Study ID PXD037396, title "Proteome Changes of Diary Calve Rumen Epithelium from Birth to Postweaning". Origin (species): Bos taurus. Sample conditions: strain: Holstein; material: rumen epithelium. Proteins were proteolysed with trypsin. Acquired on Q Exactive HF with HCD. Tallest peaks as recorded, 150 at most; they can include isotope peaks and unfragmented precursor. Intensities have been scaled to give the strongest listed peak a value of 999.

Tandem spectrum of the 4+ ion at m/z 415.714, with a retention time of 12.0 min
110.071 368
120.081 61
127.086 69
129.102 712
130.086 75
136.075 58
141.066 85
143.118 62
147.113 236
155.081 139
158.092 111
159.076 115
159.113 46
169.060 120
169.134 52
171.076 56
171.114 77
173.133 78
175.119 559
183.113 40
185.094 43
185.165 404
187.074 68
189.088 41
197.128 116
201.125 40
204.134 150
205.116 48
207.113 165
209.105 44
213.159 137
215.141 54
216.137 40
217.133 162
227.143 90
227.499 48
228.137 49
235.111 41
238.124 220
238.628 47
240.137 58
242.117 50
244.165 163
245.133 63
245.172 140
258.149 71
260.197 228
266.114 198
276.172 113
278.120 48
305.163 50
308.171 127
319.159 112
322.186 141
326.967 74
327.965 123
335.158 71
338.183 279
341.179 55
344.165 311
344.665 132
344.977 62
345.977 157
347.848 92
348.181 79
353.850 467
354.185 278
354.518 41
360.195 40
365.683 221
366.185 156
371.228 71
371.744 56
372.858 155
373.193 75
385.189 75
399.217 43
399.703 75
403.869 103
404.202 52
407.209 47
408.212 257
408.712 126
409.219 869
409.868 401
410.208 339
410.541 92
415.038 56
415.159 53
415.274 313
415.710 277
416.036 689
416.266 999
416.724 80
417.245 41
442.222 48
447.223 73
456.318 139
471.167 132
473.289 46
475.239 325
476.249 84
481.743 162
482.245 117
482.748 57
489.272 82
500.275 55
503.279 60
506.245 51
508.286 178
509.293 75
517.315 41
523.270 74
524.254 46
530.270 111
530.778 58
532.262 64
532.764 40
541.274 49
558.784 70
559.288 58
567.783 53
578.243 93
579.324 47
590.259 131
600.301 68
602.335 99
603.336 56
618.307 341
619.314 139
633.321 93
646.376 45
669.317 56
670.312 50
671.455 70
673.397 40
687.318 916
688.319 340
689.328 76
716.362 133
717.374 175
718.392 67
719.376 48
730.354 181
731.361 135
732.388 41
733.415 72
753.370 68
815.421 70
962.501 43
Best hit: VAHSEKPGSTSAVSFR
P(correct): 99%
Molecular formula: C71H114N22O24
Matched intensity: 16%
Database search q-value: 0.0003
Measured neutral mass: 1658.827 Da
Matched peaks: 175.12 y1 +R; 322.19 y2 +F; 409.22 y3 +S; 205.12 y3 2+; 508.29 y4 +V; 579.32 y5 +A; 633.32 y12 2+; 171.11 b2 +VA; 308.17 b3 +H; 524.25 b5 +SE; 447.22 b9 2+; 541.27 b11 2+ +TS; 158.09 y1-NH3; 305.16 y2-NH3; 506.25 b5-H2O; 532.26 b11-H2O 2+; 567.78 b12-H2O 2+; 143.12 a2; 110.07 immonium H; 120.08 immonium F; 509.29 y4 13C; 532.76 b11-H2O 2+ 13C